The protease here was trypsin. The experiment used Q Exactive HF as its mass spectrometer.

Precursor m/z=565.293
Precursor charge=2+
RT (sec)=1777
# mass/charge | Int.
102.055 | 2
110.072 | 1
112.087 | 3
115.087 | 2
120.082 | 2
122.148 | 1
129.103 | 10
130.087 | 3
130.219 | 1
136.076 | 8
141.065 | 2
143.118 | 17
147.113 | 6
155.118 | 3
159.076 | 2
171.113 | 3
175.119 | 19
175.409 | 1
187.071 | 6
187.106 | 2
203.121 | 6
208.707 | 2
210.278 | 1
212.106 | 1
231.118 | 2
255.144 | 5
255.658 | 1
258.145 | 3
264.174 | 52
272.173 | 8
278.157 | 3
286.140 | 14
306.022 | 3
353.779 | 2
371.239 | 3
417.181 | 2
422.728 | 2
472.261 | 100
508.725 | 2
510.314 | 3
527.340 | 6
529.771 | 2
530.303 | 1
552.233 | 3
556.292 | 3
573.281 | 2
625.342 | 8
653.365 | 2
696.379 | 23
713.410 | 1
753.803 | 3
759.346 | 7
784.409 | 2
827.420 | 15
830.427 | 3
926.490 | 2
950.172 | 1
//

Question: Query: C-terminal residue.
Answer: Arginine, symbol R.

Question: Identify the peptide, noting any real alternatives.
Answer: {"ADVMADRVPR": "almost certain"}

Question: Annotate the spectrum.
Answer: R-NH3 immonium = 112.087, a2 = 159.076, y1 = 175.119, b2 = 187.071, internal VM-CO = 203.121, internal VM = 231.118, y2-NH3 = 255.144, a3 = 258.145, y2 = 272.173, b3 = 286.140, y3 = 371.239, b4 = 417.181, y7^2+ = 422.728, y8^2+ = 472.261, y4-NH3 = 510.314, y4 = 527.340, y9^2+ = 529.771, prec-H2O^2+ = 556.292, y5-NH3 = 625.342, y6-NH3 = 696.379, y6 = 713.410, b7 = 759.346, y7-NH3 = 827.420, y8-NH3 = 926.490